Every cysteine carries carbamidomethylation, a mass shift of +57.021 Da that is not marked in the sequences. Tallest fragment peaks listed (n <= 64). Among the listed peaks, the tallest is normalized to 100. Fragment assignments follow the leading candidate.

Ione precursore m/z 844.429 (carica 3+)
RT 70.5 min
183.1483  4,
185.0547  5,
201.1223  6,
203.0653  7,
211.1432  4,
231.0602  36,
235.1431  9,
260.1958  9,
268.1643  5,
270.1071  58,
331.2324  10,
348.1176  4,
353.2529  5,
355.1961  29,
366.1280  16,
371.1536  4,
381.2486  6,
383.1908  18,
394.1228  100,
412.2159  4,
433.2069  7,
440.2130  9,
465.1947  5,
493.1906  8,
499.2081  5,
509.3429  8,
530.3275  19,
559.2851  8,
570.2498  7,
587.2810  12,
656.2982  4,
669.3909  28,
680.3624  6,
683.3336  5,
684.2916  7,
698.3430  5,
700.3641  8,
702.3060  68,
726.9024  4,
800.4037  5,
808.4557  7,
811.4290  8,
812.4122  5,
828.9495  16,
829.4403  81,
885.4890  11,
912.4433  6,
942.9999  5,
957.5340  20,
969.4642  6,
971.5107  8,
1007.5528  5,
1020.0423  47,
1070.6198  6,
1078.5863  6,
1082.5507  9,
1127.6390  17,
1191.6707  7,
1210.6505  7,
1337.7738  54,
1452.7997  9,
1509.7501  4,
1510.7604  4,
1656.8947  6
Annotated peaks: y2 +LK 260.20; y3 +A 331.23; y5 +AQ 530.33; y8 +PSD 829.44; y9 +K 957.53; y10 +L 1070.62; y11 +G 1127.64; y13 +PL 1337.77; y13^2+ 669.39; y14 +D 1452.80; y14^2+ 726.90; y16 +GF 1656.89; y16^2+ 828.95; y17^2+ +I 885.49; y18^2+ +D 943.00; y19^2+ +G 971.51; y20^2+ +P 1020.04; b2 +DD 231.06; b3 +Y 394.12; b4 +V 493.19; y8-H2O 811.43; y8-NH3 812.41; a2 203.07; a3 366.13; a4 465.19; internal-PL-CO 183.15; internal-PL 211.14; internal-PLG 268.16; internal-PGD 270.11; internal-PSDA 371.15; internal-PLGL 381.25; internal-PGDI 383.19; internal-DIGF 433.21; internal-PGDIG 440.21; internal-PLGLK 509.34; internal-PSDAQA 570.25; internal-PGDIGF 587.28
Putative IDs:
  DDYVPGDIGFDPLGLKPSDAQALK | very strong
Modified residues: none
Calculated mass: 2530.2591 Da
Share of listed intensity explained: 73%
Backbone bonds with an ion: 16 of 23
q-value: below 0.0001
Source protein: Uncharacterized protein (PTTT1_LOCUS5821, A0A8J9X3A5)
Organism: Phaeodactylum tricornutum
Precursor neutral mass: 2530.265 Da

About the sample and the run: Organism of origin: Phaeodactylum tricornutum. The sample: material: cells. Protein digestion was performed with trypsin. Instrument of acquisition: Q Exactive Plus.